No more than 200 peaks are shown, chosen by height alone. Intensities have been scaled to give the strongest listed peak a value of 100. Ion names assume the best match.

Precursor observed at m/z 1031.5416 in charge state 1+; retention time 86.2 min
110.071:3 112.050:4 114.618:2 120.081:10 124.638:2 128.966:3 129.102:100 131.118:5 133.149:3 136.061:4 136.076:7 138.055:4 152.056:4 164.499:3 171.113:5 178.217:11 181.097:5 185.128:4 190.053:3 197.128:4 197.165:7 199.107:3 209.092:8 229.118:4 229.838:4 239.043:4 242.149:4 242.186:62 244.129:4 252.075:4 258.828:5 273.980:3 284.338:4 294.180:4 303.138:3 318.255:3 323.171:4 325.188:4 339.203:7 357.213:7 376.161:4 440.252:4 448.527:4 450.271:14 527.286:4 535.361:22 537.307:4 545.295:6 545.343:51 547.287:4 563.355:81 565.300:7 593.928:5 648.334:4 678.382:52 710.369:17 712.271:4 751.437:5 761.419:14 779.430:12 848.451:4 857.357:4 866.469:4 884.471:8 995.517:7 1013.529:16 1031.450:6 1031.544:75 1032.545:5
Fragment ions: imm F at 120.081, a2 at 181.097, b2 at 209.092, int. LD at 229.118, int. LK at 242.186, a3 at 294.180, int. KLD at 357.213, b4 at 450.271, a5 at 535.361, b5-H2O at 545.343, b5 at 563.355, b6 at 678.382, y6 at 710.369, a7 at 751.437, b7-H2O at 761.419, b7 at 779.430, b8-H2O at 848.451, b8 at 866.469, parent-H2O at 1013.529, parent at 1031.544, parent 13C at 1032.545
Likeliest peptide: [Gln->pyro-Glu]-QPLKLDTSF [99%]
Precursor error: +0.8 ppm
Explained intensity: 60%
Bond coverage: 7 of 8
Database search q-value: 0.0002
Protein's organism: Homo sapiens
Neutral mass: 1030.534 Da

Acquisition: The analysed material came from Homo sapiens. Sample details: extract: HLA-I bound peptides (immunoprecipitation). Proteolytic digestion was not part of the sample preparation. Acquisition: HCD on Orbitrap Fusion Lumos.